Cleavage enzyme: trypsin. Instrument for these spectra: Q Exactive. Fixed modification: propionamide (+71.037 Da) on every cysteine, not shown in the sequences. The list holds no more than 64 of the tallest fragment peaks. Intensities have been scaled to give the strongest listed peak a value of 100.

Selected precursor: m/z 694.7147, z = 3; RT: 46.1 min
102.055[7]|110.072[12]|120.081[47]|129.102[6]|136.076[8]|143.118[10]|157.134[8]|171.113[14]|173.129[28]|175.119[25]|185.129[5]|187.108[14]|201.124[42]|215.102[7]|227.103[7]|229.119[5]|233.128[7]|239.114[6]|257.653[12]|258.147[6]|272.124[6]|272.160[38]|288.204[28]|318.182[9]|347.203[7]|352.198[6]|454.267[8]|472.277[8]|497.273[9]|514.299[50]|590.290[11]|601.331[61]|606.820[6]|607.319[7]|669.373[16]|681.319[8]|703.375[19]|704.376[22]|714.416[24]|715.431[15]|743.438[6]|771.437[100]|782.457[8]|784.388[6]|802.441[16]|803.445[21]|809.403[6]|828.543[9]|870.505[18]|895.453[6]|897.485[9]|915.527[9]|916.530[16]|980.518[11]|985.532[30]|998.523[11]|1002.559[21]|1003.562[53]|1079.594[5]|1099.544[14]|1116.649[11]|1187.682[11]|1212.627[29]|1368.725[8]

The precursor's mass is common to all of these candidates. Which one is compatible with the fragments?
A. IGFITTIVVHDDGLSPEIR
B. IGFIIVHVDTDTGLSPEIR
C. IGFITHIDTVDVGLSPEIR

The peptide is IGFITHIDTVDVGLSPEIR (C). Matched b and y fragment ions: 10 for A, 10 for B and 18 for C.

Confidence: 0.99
Ion assignments: imm E 102.06, imm H 110.07, imm F 120.08, a2 143.12, b2 171.11, TV-CO internal 173.13, y1 175.12, VD-CO internal 187.11, TV internal 201.12, VD internal 215.10, PE internal 227.10, ID internal 229.12, TH internal 239.11, y4++ 257.65, GLS internal 258.15, DVG internal 272.12, y2 288.20, b3 318.18, ITH internal 352.20, y4-NH3 497.27, y4 514.30, y5 601.33, b11++ 606.82, b11++ isotope 607.32, b6 669.37, y6 714.42, y7 771.44, b7 782.46, y8 870.51, b8 897.49, b9-H2O 980.52, y9 985.53, b9 998.52, b10-H2O 1079.59, b11 1212.63, b13 1368.73